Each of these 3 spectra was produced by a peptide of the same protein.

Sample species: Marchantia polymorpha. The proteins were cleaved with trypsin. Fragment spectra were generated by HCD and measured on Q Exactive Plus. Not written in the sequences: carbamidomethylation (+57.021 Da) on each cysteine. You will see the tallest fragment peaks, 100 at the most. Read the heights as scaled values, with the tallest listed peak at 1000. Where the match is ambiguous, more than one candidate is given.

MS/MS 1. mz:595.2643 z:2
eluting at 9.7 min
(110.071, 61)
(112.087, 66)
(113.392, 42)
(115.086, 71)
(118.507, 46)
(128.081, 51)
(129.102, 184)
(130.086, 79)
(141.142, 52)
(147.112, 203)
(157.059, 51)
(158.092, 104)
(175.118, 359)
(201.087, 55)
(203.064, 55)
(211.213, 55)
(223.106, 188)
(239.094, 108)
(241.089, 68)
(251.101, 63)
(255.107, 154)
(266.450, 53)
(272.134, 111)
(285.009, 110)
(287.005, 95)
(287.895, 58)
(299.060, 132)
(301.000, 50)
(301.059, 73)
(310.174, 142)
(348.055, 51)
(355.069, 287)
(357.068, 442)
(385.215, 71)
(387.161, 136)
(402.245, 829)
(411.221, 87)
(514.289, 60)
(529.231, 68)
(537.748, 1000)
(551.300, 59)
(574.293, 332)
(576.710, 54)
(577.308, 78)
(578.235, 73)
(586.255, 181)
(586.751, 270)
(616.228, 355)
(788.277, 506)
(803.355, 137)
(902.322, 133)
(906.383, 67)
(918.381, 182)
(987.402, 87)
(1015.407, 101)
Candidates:
1. DRDGGDGDGGLR [high]
Annotated peaks: immonium R-NH3 (112.087), y1-NH3 (158.092), y1 (175.118), b2-NH3 (255.107), b2 (272.134), y4-NH3 (385.215), b3 (387.161), y4 (402.245), y11-NH3^2 (529.231), y11^2 (537.748), y6 (574.293), p-H2O^2 (586.255), p-NH3^2 (586.751), b6 (616.228), b8 (788.277), y9 (803.355), b10 (902.322), y10 (918.381), b11 (1015.407)

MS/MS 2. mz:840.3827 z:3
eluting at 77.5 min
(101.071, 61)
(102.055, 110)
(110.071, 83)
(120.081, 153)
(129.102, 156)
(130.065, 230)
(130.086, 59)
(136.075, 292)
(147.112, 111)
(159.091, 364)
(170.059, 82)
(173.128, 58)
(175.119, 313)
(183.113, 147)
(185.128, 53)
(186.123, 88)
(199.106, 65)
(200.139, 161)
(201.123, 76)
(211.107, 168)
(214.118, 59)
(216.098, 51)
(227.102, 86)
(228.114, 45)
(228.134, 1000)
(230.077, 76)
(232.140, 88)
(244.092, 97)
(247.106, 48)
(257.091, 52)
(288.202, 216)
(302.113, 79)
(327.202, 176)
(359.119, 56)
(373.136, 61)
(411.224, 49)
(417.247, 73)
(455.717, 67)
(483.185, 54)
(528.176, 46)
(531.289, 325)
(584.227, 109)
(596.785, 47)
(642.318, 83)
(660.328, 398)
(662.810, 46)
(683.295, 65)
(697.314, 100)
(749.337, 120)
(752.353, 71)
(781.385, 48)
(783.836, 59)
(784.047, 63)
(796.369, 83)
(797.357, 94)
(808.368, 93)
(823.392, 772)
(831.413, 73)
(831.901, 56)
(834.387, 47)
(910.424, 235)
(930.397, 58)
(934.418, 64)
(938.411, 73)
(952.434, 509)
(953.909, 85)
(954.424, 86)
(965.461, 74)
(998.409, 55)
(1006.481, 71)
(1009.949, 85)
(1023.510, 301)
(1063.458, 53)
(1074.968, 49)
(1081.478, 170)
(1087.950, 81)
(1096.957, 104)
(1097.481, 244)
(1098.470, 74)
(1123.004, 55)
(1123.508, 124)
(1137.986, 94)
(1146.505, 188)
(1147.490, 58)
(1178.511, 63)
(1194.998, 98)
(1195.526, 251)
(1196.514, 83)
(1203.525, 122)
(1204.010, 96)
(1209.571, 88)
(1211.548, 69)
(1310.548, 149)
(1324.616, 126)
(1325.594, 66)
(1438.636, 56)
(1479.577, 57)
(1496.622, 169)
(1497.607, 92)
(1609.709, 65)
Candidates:
1. INVTSEHEIWDNEEYENELR [high]
Annotated peaks: immonium E (102.055), immonium H (110.071), immonium Y (136.075), immonium W (159.091), int(VT-CO) (173.128), y1 (175.119), int(VT-H2O) (183.113), int(NV-CO) (186.123), a2 (200.139), int(VT) (201.123), b2-NH3 (211.107), int(NV) (214.118), int(NE-CO) (216.098), b2 (228.134), int(DN) (230.077), int(NE) (244.092), y2 (288.202), int(WD) (302.113), b3 (327.202), int(DNE) (359.119), int(NEE) (373.136), b4-NH3 (411.224), y3 (417.247), b8^2 (455.717), int(SEHE) (483.185), y4 (531.289), b10-NH3^2 (596.785), y5-H2O (642.318), y5 (660.328), b11^2 (662.810), b7 (781.385), y6 (823.392), p-H2O^3 (834.387), b8 (910.424), b15^2 (930.397), y7-H2O (934.418), y14^2 (938.411), y7 (952.434), b9-NH3 (1006.481), b9 (1023.510), y8-H2O (1063.458), y8 (1081.478), y17^2 (1096.957), y18-NH3^2 (1137.986), y18^2 (1146.505), y19-NH3^2 (1194.998), y9 (1195.526), y19^2 (1203.525), y10 (1310.548), b11 (1324.616), y11 (1496.622), y12 (1609.709)

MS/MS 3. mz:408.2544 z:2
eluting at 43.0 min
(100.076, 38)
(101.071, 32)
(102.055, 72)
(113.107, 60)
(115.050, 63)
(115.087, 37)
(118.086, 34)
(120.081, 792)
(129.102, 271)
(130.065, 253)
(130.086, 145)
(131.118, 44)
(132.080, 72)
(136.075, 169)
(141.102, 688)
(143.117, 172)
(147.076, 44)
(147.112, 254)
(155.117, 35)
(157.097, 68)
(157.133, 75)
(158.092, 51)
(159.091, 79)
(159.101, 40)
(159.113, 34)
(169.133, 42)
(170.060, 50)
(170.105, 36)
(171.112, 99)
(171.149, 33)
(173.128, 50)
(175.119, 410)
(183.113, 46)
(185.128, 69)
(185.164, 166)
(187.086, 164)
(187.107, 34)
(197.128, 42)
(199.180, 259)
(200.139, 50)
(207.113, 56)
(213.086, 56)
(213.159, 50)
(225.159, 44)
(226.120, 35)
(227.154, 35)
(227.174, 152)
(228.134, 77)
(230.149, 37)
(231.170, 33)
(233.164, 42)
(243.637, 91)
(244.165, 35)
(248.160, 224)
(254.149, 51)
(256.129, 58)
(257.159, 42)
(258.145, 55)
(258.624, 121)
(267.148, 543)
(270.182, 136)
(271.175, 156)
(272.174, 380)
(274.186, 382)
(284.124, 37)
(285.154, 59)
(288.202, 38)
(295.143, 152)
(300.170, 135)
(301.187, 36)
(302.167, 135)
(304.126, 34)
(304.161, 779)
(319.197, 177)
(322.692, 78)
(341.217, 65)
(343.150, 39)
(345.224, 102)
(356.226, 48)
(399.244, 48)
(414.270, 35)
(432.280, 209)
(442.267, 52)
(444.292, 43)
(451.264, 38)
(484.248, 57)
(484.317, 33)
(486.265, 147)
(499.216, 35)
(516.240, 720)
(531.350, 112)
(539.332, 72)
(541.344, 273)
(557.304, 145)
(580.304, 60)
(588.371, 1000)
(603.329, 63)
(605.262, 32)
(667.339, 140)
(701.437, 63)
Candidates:
1. GGIGVLATK [high]
Annotated peaks: b2 (115.050), y1-H2O (129.102), y1-NH3 (130.086), y1 (147.112), a3 (200.139), b3 (228.134), y2-H2O (230.149), y2 (248.160), a4 (257.159), b4-H2O (267.148), int(IGV) (270.182), b4 (285.154), y3-H2O (301.187), y3-NH3 (302.167), y3 (319.197), int(GVLA) (341.217), p-H2O^2 (399.244), y4-H2O (414.270), y4 (432.280), y5 (531.350), y6 (588.371)

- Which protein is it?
  1,3-beta-glucan synthase (Mp_3g24830, A0AAF6B4H1).